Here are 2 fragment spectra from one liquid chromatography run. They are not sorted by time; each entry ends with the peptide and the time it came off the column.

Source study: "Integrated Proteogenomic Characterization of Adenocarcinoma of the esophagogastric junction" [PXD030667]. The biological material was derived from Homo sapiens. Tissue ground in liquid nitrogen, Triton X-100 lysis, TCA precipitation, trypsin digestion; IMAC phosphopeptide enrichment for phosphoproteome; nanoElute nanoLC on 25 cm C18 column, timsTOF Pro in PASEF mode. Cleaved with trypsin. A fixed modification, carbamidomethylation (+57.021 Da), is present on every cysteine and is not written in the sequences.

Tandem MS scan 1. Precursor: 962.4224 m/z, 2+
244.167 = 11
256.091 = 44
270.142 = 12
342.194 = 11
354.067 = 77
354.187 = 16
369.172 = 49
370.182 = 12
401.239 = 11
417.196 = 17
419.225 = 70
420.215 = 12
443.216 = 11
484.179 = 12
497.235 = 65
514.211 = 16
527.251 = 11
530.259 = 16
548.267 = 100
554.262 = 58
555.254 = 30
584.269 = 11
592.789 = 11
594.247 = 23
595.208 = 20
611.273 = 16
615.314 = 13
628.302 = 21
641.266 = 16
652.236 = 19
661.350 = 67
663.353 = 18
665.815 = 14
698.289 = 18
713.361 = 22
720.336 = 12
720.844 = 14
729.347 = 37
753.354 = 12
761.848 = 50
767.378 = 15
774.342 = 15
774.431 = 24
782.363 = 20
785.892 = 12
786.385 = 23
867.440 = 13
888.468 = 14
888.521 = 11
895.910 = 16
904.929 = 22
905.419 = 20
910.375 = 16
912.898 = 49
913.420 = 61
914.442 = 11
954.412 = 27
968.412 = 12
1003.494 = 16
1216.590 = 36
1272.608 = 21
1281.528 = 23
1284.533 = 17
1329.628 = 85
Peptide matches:
- S[Phospho]GELQGGPDDNLIEGGGTK	confident, 99%
What each peak is: 419.23: y5 | 548.27: y6 +E | 661.35: y7 +I | 774.43: y8 +L | 888.47: y9 +N | 1003.49: y10 +D | 1272.61: y13 +GPD | 1329.63: y14 +G | 729.35: y15++ +Q | 785.89: y16++ +L | 354.07: b3 +S[Phospho]GE | 595.21: b5 +LQ | 652.24: b6 +G | 530.26: y6-H2O | 628.30: y13-NH3++ | 720.34: y15-H2O++ | 720.84: y15-NH3++ | 256.09: b3-H3PO4 | 369.17: b4-H3PO4 | 497.24: b5-H3PO4 | 554.26: b6-H3PO4 | 611.27: b7-H3PO4 | 913.42: precursor-H3PO4++
Eluted at 38.6 min

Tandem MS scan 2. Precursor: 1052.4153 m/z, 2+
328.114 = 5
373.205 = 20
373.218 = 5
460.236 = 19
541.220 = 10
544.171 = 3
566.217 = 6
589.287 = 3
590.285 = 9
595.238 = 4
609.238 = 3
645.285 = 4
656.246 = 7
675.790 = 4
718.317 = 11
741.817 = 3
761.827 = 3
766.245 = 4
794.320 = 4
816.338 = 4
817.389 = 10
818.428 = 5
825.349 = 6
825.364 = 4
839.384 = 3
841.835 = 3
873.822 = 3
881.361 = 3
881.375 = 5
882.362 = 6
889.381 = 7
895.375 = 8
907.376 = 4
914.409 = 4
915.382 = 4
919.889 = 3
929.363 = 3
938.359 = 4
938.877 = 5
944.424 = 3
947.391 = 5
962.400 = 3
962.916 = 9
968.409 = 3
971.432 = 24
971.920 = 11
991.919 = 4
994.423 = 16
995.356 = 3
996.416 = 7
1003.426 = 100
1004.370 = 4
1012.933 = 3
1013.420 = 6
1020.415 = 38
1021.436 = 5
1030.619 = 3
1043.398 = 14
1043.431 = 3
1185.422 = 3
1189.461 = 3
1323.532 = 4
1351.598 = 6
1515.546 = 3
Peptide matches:
- IDENS[Phospho]DKEM[Oxidation]EVEESPEK	confident, 99%
What each peak is: 373.21: y3 +PEK | 460.24: y4 +S | 718.32: y6 +EE | 817.39: y7 +V | 938.36: y15++ | 1515.55: b12 | 929.36: y15-H2O++ | 541.22: b5-H3PO4 | 656.25: b6-H3PO4 | 1189.46: b10-H3PO4 | 595.24: b10-H3PO4++ | 1003.43: precursor-H3PO4++ | 1020.42: precursor-CH4SO++ | 1043.40: precursor-H2O++
Eluted at 19.4 min